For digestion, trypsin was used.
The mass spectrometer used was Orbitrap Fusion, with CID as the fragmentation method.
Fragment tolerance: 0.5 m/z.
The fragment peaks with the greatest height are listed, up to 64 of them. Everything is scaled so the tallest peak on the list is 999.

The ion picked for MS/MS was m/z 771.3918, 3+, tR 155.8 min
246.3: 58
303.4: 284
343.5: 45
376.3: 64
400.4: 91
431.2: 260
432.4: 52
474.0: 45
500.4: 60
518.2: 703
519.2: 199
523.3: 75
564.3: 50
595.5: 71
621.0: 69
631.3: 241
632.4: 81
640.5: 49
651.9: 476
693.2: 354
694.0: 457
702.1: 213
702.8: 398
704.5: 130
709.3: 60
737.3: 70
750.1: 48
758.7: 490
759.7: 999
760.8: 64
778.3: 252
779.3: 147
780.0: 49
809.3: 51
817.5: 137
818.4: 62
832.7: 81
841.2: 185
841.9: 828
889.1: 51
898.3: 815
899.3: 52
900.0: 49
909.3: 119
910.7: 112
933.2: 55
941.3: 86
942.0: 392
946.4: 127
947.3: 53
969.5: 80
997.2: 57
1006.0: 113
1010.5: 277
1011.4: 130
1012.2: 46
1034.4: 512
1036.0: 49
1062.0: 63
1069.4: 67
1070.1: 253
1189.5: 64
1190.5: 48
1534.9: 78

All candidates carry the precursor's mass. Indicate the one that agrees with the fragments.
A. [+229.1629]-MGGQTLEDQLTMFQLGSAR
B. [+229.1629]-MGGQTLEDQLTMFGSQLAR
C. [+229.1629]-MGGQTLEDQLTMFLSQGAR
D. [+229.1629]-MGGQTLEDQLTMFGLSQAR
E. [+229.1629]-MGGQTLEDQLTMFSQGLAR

C
Number of matched b and y ions: 11 for A, 11 for B, 14 for C, 11 for D and 11 for E.

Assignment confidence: 0.99
Identified fragments: {"y4": 431.2, "y4 13C": 432.4, "y5": 518.2, "y5 13C": 519.2, "b9++": 595.5, "y6": 631.3, "y6 13C": 632.4, "b10++": 651.9, "b11-H2O++": 693.2, "b11++": 702.8, "b5": 704.5, "b12-H2O++": 758.7, "y7": 778.3, "y7 13C": 779.3, "b6": 817.5, "b6 13C": 818.4, "b13++": 841.9, "b14-H2O++": 889.1, "b14++": 898.3, "y8": 909.3, "y16-H2O++": 910.7, "b15++": 941.3, "b7": 946.4, "b7 13C": 947.3, "y9": 1010.5, "y9 13C": 1011.4, "b17++": 1034.4, "b9": 1189.5, "b9 13C": 1190.5, "b12": 1534.9}